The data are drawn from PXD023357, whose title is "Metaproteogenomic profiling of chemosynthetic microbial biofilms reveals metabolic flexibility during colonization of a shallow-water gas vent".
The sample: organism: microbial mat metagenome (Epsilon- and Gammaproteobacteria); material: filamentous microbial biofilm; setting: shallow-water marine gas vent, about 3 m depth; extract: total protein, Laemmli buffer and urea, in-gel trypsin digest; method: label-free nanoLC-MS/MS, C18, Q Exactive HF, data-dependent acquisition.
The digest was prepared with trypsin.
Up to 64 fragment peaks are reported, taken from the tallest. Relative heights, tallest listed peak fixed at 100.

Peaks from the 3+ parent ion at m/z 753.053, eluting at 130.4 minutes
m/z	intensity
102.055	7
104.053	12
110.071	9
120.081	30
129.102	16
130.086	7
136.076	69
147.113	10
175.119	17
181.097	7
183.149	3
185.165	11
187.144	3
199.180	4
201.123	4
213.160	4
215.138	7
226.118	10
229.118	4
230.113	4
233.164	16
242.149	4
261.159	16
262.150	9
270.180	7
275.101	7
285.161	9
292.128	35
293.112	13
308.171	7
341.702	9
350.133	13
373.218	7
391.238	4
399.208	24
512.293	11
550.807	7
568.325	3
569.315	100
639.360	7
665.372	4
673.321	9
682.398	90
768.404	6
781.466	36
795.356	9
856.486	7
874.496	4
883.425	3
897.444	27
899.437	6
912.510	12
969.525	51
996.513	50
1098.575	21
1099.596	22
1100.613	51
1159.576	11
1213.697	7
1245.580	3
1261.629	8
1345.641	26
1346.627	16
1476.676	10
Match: LFLGHAEEVYEGMVLGIHSR (50%) / LFLGHAEEVYEGMLVGIHSR (25%)
Two adjacent residues could be the other way round.
Assignments for the first candidate: 102.055: immonium E | 104.053: immonium M | 110.071: immonium H | 120.081: immonium F | 136.076: immonium Y | 175.119: y1 | 185.165: int(VL-CO) | 201.123: int(EV-CO) | 213.160: int(VL) | 229.118: int(EV) | 233.164: a2 | 261.159: b2 | 262.150: y2 | 270.180: int(VLG) | 275.101: int(YE-H2O) | 285.161: y5 2+ | 293.112: int(YE) | 308.171: int(LGH) | 341.702: y6 2+ | 350.133: int(YEG) | 391.238: y7 2+ | 399.208: y3 | 512.293: y4 | 568.325: b5 | 569.315: y5 | 639.360: b6 | 665.372: y6-NH3 | 673.321: b12 2+ | 682.398: y6 | 768.404: b7 | 781.466: y7 | 897.444: b8 | 912.510: y8 | 969.525: y9 | 996.513: b9 | 1098.575: y10 | 1159.576: b10 | 1261.629: y11 | 1345.641: b12 | 1476.676: b13